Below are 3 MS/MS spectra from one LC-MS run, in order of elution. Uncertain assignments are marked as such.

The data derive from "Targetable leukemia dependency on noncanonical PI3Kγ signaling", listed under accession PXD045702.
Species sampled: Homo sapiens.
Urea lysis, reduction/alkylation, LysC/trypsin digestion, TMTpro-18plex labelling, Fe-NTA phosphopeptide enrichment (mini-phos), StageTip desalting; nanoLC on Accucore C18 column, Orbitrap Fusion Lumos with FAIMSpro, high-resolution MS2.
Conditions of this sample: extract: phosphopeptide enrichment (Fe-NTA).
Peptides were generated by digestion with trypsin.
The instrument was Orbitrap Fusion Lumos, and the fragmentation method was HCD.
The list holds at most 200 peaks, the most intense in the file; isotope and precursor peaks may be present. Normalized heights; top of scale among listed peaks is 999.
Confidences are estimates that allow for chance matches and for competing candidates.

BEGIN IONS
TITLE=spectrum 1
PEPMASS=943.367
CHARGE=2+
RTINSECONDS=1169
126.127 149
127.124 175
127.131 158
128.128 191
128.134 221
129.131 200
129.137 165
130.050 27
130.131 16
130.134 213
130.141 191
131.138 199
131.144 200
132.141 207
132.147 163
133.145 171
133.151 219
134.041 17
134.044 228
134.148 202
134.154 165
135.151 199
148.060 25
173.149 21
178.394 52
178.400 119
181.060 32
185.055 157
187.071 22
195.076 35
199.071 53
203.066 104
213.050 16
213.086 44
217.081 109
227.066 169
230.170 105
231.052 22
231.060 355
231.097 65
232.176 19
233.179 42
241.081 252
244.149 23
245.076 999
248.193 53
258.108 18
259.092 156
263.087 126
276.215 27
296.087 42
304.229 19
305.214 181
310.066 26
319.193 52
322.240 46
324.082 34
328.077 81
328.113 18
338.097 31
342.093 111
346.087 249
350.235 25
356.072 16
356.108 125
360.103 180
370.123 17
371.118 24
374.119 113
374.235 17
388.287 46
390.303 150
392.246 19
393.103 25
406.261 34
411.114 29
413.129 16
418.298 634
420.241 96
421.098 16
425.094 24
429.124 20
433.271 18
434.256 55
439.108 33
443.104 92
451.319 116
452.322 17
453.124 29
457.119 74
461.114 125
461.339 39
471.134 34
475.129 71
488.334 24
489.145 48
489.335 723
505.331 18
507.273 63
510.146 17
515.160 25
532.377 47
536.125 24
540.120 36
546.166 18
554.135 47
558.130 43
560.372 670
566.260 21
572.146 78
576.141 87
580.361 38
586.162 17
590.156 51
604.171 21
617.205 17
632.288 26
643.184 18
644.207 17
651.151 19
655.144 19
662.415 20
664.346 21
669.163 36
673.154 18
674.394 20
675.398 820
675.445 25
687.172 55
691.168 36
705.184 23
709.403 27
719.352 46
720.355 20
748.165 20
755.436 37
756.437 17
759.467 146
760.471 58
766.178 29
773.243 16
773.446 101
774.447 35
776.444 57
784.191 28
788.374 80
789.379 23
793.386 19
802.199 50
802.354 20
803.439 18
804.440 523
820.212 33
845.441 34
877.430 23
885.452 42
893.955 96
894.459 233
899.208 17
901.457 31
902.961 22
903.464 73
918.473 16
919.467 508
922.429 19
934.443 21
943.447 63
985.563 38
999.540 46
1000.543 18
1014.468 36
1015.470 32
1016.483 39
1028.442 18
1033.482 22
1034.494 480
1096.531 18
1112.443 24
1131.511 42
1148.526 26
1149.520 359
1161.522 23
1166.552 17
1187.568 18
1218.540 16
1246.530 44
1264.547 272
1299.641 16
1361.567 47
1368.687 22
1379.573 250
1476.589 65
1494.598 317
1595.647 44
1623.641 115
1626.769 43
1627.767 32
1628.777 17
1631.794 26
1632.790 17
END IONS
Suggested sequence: [+304.2071]-LAADEDDDDDDEED (prob. 0.99)
Intensity explained: 69%
Source protein: Nucleophosmin (NPM1, P06748)
Neutral mass: 1884.719 Da
Cleavage: one end was not made by the enzyme
What each peak is: 126.127: tag reporter, 127.124: tag reporter, 127.131: tag reporter, 128.128: tag reporter, 128.134: tag reporter, 129.131: tag reporter, 129.137: tag reporter, 130.131: tag reporter, 130.134: tag reporter, 130.141: tag reporter, 131.138: tag reporter, 131.144: tag reporter, 132.141: tag reporter, 132.147: tag reporter, 133.145: tag reporter, 133.151: tag reporter, 134.148: tag reporter, 134.154: tag reporter, 135.151: tag reporter, 187.071: AD internal, 203.066: DD-CO internal, 231.060: DD internal, 231.097: EE-CO internal, 241.081: EE-H2O internal, 245.076: y2-H2O, 258.108: AAD internal, 259.092: EE internal, 263.087: y2, 305.214: whole tag, 342.093: DED-H2O internal, 346.087: DDD internal, 360.103: DED internal, 374.119: y3-H2O, 390.303: a1, 418.298: b1, 461.114: DDDD internal, 461.339: a2, 475.129: DEDD internal, 489.145: y4-H2O, 489.335: b2, 532.377: a3, 560.372: b3, 604.171: y5-H2O, 675.398: b4, 776.444: a5, 804.440: b5, 901.457: b6-H2O, 919.467: b6, 1016.483: b7-H2O, 1034.494: b7, 1131.511: b8-H2O, 1149.520: b8, 1246.530: b9-H2O, 1264.547: b9, 1361.567: b10-H2O, 1379.573: b10, 1476.589: b11-H2O, 1494.598: b11, 1595.647: a12, 1623.641: b12

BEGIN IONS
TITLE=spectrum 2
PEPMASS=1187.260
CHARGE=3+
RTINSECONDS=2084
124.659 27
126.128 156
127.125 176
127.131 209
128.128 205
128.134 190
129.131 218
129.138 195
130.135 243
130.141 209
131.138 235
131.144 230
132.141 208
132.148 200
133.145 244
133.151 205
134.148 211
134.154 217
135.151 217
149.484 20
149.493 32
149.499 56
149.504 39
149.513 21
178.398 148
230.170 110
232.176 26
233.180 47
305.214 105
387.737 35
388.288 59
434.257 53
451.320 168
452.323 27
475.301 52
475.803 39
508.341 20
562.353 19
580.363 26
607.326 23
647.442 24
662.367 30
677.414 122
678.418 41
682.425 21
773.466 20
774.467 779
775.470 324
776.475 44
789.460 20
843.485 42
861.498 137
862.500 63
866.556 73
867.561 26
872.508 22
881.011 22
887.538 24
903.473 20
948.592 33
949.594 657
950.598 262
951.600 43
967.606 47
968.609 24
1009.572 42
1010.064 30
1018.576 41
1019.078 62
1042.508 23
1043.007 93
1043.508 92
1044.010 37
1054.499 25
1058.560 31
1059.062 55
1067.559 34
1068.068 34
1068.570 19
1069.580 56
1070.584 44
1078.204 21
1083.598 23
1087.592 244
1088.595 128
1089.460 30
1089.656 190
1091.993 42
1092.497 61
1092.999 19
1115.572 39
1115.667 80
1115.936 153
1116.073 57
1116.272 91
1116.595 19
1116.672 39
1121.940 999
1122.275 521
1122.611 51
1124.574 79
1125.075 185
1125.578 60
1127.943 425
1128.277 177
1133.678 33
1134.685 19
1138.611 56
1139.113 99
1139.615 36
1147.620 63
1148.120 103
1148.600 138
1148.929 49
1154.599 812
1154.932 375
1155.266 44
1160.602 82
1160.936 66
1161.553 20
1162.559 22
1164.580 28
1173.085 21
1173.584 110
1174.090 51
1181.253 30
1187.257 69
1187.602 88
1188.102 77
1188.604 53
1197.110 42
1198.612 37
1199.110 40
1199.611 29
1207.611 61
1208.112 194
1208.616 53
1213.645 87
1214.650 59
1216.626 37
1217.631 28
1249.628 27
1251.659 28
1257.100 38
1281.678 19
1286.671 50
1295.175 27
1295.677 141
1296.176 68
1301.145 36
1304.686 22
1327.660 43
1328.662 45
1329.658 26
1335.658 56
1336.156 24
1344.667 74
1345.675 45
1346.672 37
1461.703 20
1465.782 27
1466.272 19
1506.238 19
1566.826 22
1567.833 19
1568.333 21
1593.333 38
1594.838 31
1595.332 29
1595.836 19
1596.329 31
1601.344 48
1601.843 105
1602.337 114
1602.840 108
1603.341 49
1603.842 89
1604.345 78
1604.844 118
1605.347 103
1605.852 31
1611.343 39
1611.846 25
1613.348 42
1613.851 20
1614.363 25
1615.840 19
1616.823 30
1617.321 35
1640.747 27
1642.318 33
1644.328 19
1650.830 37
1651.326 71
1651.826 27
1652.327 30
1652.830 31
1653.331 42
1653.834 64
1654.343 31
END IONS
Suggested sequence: [+304.2071]-EK[+304.2071]T[+79.9663]PS[+79.9663]PK[+304.2071]EEDEEPESPPEK[+304.2071] picked at isotope +1 (prob. 0.80); else [+304.2071]-EK[+304.2071]T[+79.9663]PSPK[+304.2071]EEDEEPES[+79.9663]PPEK[+304.2071] picked at isotope +1 (prob. 0.15)
Source protein: Nuclear ubiquitous casein and cyclin-dependent kinase substrate 1 (NUCKS1, Q9H1E3)
Neutral mass: 3558.758 Da (M+1 peak)
What each peak is, assuming the first: 126.128: tag reporter, 127.125: tag reporter, 127.131: tag reporter, 128.128: tag reporter, 128.134: tag reporter, 129.131: tag reporter, 129.138: tag reporter, 130.135: tag reporter, 130.141: tag reporter, 131.138: tag reporter, 131.144: tag reporter, 132.141: tag reporter, 132.148: tag reporter, 133.145: tag reporter, 133.151: tag reporter, 134.148: tag reporter, 134.154: tag reporter, 135.151: tag reporter, 305.214: whole tag, 387.737: y4(2+), 434.257: b1, 451.320: y1, 452.323: y1 isotope, 475.301: b3-H3PO4(2+), 475.803: b3-H3PO4(2+) isotope, 562.353: y2-H2O, 580.363: y2, 607.326: b5-H3PO4(2+), 677.414: y3, 678.418: y3 isotope, 774.467: y4, 775.470: y4 isotope, 776.475: y4 2nd isotope, 843.485: y5-H2O, 861.498: y5, 862.500: y5 isotope, 866.556: b2, 867.561: b2 isotope, 903.473: PK[+304.2071]EED internal, 949.594: b3-H3PO4, 950.598: b3-H3PO4 isotope, 951.600: b3-H3PO4 2nd isotope, 1042.508: y18(3+), 1058.560: b10-H3PO4(2+), 1059.062: b10-H3PO4(2+) isotope, 1069.580: y7-H2O, 1070.584: y7-H2O isotope, 1087.592: y7, 1088.595: y7 isotope, 1115.572: y14-H2O(2+), 1116.073: y14-H2O(2+) isotope, 1124.574: y14(2+), 1125.075: y14(2+) isotope, 1125.578: y14(2+) 2nd isotope, 1181.253: parent-NH3(3+), 1207.611: y16-H3PO4(2+), 1208.112: y16-H3PO4(2+) isotope, 1208.616: y16-H3PO4(2+) 2nd isotope, 1213.645: b5-H3PO4, 1214.650: b5-H3PO4 isotope, 1216.626: y8, 1217.631: y8 isotope, 1327.660: y9-H2O, 1328.662: y9-NH3, 1329.658: y9-NH3 isotope

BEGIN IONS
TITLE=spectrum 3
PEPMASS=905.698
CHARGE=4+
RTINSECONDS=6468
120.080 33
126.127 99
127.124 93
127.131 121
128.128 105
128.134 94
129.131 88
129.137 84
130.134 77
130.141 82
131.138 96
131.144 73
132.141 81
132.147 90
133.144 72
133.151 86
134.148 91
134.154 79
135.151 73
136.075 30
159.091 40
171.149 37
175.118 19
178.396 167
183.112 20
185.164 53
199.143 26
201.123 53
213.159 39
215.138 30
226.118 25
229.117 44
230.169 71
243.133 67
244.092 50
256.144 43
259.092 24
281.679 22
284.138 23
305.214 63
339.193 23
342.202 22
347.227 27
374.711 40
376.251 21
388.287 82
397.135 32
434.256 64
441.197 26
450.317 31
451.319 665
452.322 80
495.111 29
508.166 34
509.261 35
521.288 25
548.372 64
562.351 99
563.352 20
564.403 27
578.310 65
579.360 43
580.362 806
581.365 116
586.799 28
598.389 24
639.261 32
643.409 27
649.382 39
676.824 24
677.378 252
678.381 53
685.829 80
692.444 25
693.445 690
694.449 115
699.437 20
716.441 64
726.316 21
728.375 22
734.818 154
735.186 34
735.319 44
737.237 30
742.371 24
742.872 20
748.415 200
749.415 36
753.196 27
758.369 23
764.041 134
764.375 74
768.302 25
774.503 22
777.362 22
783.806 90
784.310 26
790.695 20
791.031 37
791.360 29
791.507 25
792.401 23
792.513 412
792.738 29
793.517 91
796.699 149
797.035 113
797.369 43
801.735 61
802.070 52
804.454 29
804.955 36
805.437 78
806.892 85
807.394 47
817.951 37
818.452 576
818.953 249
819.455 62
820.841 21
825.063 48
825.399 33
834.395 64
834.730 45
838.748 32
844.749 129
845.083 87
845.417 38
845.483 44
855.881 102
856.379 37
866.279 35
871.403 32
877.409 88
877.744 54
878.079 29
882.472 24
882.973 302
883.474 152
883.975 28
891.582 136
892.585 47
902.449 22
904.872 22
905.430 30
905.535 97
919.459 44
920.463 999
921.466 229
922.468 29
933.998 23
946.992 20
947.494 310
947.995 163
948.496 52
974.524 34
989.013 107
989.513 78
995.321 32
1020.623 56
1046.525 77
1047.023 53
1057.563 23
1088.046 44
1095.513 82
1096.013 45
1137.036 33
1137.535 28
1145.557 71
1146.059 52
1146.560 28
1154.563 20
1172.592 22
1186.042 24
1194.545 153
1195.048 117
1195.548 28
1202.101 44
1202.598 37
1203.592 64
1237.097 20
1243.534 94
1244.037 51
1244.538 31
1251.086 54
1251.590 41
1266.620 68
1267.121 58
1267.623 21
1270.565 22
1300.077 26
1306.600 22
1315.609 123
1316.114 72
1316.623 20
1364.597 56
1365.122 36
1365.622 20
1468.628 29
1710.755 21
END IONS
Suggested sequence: [+304.2071]-ESGVAGDPWK[+304.2071]EET[+79.9663]DT[+79.9663]DLEVVLEK[+304.2071] picked at isotope +1 (prob. 0.99)
Intensity explained: 71%
Source protein: Lysine-rich nucleolar protein 1 (KNOP1, Q1ED39)
Neutral mass: 3618.763 Da (M+1 peak)
What each peak is: 126.127: tag reporter, 127.124: tag reporter, 127.131: tag reporter, 128.128: tag reporter, 128.134: tag reporter, 129.131: tag reporter, 129.137: tag reporter, 130.134: tag reporter, 130.141: tag reporter, 131.138: tag reporter, 131.144: tag reporter, 132.141: tag reporter, 132.147: tag reporter, 133.144: tag reporter, 133.151: tag reporter, 134.148: tag reporter, 134.154: tag reporter, 135.151: tag reporter, 159.091: imm. W, 171.149: VV-CO internal, 185.164: VL-CO internal, 199.143: VV internal, 201.123: DL-CO internal, 213.159: VL internal, 215.138: LE-CO internal, 229.117: DL internal, 243.133: LE internal, 244.092: AGD internal, 256.144: PW-CO internal, 259.092: EE internal, 281.679: y2-H2O(2+), 284.138: PW internal, 305.214: whole tag, 342.202: LEV internal, 347.227: y3(2+), 434.256: b1, 451.319: y1, 452.322: y1 isotope, 521.288: b2, 562.351: y2-H2O, 563.352: y2-H2O isotope, 578.310: b3, 580.362: y2, 581.365: y2 isotope, 649.382: a4, 677.378: b4, 678.381: b4 isotope, 693.445: y3, 694.449: y3 isotope, 716.441: PWK[+304.2071] internal, 748.415: b5, 749.415: b5 isotope, 774.503: y4-H2O, 792.513: y4, 793.517: y4 isotope, 805.437: b6, 818.452: b10(2+), 818.953: b10(2+) isotope, 819.455: b10(2+) 2nd isotope, 845.483: PWK[+304.2071]E internal, 882.973: b11(2+), 883.474: b11(2+) isotope, 883.975: b11(2+) 2nd isotope, 891.582: y5, 892.585: y5 isotope, 902.449: b7-H2O, 920.463: b7, 921.466: b7 isotope, 922.468: b7 2nd isotope, 947.494: b12(2+), 947.995: b12(2+) isotope, 948.496: b12(2+) 2nd isotope, 974.524: PWK[+304.2071]EE internal, 989.013: b13-H3PO4(2+), 989.513: b13-H3PO4(2+) isotope, 1020.623: y6, 1046.525: b14-H3PO4(2+), 1047.023: b14-H3PO4(2+) isotope, 1095.513: b14(2+), 1096.013: b14(2+) isotope, 1137.036: b15-H3PO4(2+), 1137.535: b15-H3PO4(2+) isotope, 1194.545: b16-H3PO4(2+), 1195.048: b16-H3PO4(2+) isotope, 1195.548: b16-H3PO4(2+) 2nd isotope, 1203.592: b9, 1243.534: b16(2+), 1244.037: b16(2+) isotope, 1244.538: b16(2+) 2nd isotope, 1251.086: b17-H3PO4(2+), 1251.590: b17-H3PO4(2+) isotope, 1300.077: b17(2+), 1315.609: b18-H3PO4(2+), 1316.114: b18-H3PO4(2+) isotope, 1316.623: b18-H3PO4(2+) 2nd isotope, 1364.597: b18(2+)